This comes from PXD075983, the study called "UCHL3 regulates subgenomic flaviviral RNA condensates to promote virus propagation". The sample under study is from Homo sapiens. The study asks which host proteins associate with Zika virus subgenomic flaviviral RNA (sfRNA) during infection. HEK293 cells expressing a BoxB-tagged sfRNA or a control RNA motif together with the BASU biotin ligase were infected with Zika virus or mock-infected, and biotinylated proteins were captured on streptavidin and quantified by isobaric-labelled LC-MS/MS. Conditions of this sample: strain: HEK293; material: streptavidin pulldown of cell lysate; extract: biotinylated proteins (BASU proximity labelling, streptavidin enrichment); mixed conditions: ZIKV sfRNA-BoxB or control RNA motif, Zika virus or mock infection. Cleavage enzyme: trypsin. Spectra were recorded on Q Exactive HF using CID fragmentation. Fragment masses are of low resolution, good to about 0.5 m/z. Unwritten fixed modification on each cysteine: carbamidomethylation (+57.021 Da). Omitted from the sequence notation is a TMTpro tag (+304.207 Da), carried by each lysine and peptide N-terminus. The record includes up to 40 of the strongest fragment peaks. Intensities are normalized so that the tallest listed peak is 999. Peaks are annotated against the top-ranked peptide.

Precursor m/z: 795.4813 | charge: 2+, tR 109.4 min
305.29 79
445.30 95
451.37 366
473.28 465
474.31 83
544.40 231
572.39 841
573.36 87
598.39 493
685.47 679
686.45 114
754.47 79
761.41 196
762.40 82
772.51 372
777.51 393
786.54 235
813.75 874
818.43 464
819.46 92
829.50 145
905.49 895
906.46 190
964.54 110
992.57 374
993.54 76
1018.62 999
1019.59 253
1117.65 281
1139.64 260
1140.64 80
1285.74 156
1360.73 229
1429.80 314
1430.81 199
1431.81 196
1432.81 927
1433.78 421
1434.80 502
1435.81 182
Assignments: 451.37 -> y1, 598.39 -> y2, 761.41 -> y3, 818.43 -> y4, 905.49 -> y5, 1018.62 -> y6, 1117.65 -> y7, 473.28 -> b2, 572.39 -> b3, 685.47 -> b4, 772.51 -> b5, 829.50 -> b6, 992.57 -> b7, 1139.64 -> b8, 754.47 -> b5-H2O, 445.30 -> a2, 544.40 -> a3, 964.54 -> a7, 786.54 -> prec-H2O^2+, 474.31 -> b2 M+1, 573.36 -> b3 M+1, 686.45 -> b4 M+1, 762.40 -> y3 M+1, 819.46 -> y4 M+1, 906.46 -> y5 M+1, 993.54 -> b7 M+1, 1019.59 -> y6 M+1, 1140.64 -> b8 M+1
Peptide: PAVLSGYFK [99%]
Modifications: only the fixed ones
Molecular formula: C64[13C]14H122N12[15N]4O18
Calculated monoisotopic mass: 1588.9474 Da
Error: +0.4 ppm
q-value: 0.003
Protein match: Protein PRRC2C (PRRC2C, Q9Y520)
Position in protein: 657-665
Organism: Homo sapiens
Order not shown by the fragments: P1-A2